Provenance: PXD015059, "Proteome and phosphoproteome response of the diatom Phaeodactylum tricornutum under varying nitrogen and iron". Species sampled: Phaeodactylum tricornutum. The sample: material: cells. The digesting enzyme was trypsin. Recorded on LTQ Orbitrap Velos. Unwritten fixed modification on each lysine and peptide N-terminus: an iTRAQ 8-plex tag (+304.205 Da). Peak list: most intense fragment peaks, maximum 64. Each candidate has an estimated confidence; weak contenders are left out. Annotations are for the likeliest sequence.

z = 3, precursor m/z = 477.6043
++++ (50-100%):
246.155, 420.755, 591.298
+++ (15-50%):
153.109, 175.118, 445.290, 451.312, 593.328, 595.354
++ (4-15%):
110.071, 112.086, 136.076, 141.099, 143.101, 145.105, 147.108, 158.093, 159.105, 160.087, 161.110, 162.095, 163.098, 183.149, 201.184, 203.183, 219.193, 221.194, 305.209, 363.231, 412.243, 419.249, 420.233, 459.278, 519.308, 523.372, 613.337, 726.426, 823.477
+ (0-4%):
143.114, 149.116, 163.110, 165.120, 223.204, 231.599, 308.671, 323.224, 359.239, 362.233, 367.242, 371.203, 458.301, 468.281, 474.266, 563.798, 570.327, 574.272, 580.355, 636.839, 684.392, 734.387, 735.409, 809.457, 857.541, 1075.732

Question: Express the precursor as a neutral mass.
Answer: 1429.791 Da; that is (m/z − 1.00728) times 3.

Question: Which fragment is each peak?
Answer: {"y1": 175.118, "y2": 246.155, "y4": 474.266, "y7²⁺": 420.755, "b1": 419.249, "b3": 591.298, "b8²⁺": 593.328, "y1-NH3": 158.093, "y5-NH3": 613.337, "y6-NH3": 726.426, "y7-NH3": 823.477, "y7-NH3²⁺": 412.243, "b3-NH3": 574.272, "internal-PIR": 367.242, "internal-PIRID": 595.354, "Imm-R-NH3": 112.086, "tag ion": 305.209}

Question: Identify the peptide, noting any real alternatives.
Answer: NGDPIRIDAR
Posterior probability: 95%

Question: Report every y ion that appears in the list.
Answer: y1, y2, y4 and y7.

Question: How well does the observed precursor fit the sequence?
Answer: Compared with the calculated m/z (477.6054), the error amounts to -2.3 ppm.

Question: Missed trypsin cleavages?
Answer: 1: after R6.

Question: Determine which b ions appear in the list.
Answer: b1, b3 and b8.